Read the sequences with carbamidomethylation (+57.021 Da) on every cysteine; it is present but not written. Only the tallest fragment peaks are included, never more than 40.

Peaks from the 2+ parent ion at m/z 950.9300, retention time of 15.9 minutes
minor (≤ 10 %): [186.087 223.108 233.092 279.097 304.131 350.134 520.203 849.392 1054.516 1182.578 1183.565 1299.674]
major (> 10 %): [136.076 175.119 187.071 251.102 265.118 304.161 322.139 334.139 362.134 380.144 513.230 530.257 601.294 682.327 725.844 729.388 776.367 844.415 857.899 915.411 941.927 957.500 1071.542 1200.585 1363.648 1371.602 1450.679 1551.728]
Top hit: AN(deam)YTSYENIDKAPEER
Certainty: 99%
Formula: C81H121N21O32
Calculated mass: 1899.8487 Da
Matched intensity: 96%
Backbone bonds with an ion: 14 of 15
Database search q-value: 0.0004
Order not fixed by the main ion series: P13-E14
Annotated peaks: 136.076 is Y immonium; 175.119 is y1; 187.071 is b2; 223.108 is internal SY-CO; 233.092 is internal SY-H2O; 251.102 is internal SY; 265.118 is internal YT; 279.097 is internal N(deam)Y; 304.161 is y2; 322.139 is a3; 350.134 is b3; 362.134 is internal N(deam)YT-H2O; 380.144 is internal N(deam)YT; 513.230 is y4-NH3; 520.203 is b5-H2O; 530.257 is y4; 601.294 is y5; 682.327 is y11^2+; 725.844 is y12^2+; 729.388 is y6; 776.367 is y13^2+; 844.415 is y7; 849.392 is y14-NH3^2+; 857.899 is y14^2+; 915.411 is y15^2+; 941.927 is p-H2O^2+; 957.500 is y8; 1054.516 is y9-NH3; 1071.542 is y9; 1182.578 is y10-H2O; 1183.565 is y10-NH3; 1200.585 is y10; 1363.648 is y11; 1371.602 is b12; 1450.679 is y12; 1551.728 is y13

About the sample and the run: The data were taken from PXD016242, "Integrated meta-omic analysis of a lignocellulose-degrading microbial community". Recorded for this sample: organism: SEM1b microbial consortium (Ruminiclostridium thermocellum, Coprothermobacter proteolyticus, Methanothermobacter thermautotrophicus and others); material: cells from culture; medium: spruce cellulose medium; time: 13 h. Peptides were generated by digestion with trypsin. Precursors were fragmented using HCD; instrument: Q Exactive.